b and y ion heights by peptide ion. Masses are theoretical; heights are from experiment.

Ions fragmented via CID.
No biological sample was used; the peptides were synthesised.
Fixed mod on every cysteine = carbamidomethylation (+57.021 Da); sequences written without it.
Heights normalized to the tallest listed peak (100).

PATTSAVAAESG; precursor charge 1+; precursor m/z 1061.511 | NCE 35
  371.193=2% b4
  458.225=2% b5
  529.262=14% b6
  533.257=1% y6
  604.294=2% y7
  628.330=34% b7
  691.326=2% y8
  699.367=34% b8
  770.404=45% b9
  792.373=3% y9
  893.421=2% y10
  899.447=100% b10
  986.479=74% b11

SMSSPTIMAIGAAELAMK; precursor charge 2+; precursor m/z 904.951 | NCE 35
  278.153=2% y2
  349.190=4% y3
  393.144=1% b4
  462.274=7% y4
  591.317=12% y5
  662.354=14% y6
  704.328=13% b7
  708.883=33% y14^2+
  733.391=23% y7
  752.399=9% y15^2+
  790.413=94% y8
  795.915=4% y16^2+
  835.369=9% b8
  861.435=1% y17^2+
  974.534=47% y10
  1019.490=20% b10
  1076.511=8% b11
  1105.574=100% y11
  1147.549=5% b12
  1218.586=15% b13
  1319.706=5% y13
  1347.628=4% b14
  1416.759=48% y14
  1460.712=4% b15
  1503.791=4% y15
  1531.750=3% b16
  1590.823=5% y16
  1662.790=3% b17

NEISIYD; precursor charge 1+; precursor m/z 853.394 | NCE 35
  244.093=10% b2
  297.108=25% y2
  357.177=65% b3
  410.192=4% y3
  444.209=27% b4
  497.224=23% y4
  557.293=46% b5
  610.308=27% y5
  720.356=100% b6

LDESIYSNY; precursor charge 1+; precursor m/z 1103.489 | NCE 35
  358.161=10% b3
  383.156=6% y3
  445.193=12% b4
  546.219=91% y4
  558.277=41% b5
  659.304=28% y5
  721.340=74% b6
  746.336=15% y6
  808.372=39% b7
  875.378=13% y7
  922.415=100% b8
  990.405=2% y8

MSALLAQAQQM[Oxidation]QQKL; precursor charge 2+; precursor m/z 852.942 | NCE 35
  260.197=11% y2
  290.117=4% b3
  388.255=7% y3
  403.201=10% b4
  495.755=1% y8^2+
  516.314=42% y4
  559.785=6% y9^2+
  587.322=31% b6
  595.303=3% y10^2+
  651.845=14% y11^2+
  663.349=46% y5
  708.387=15% y12^2+
  715.381=38% b7
  743.906=8% y13^2+
  786.418=41% b8
  787.422=49% y14^2+
  791.408=42% y6
  914.476=28% b9
  919.467=50% y7
  990.504=65% y8
  1042.535=33% b10
  1118.562=53% y9
  1189.599=100% y10
  1302.683=20% y11
  1317.629=24% b12
  1415.767=1% y12
  1445.688=58% b13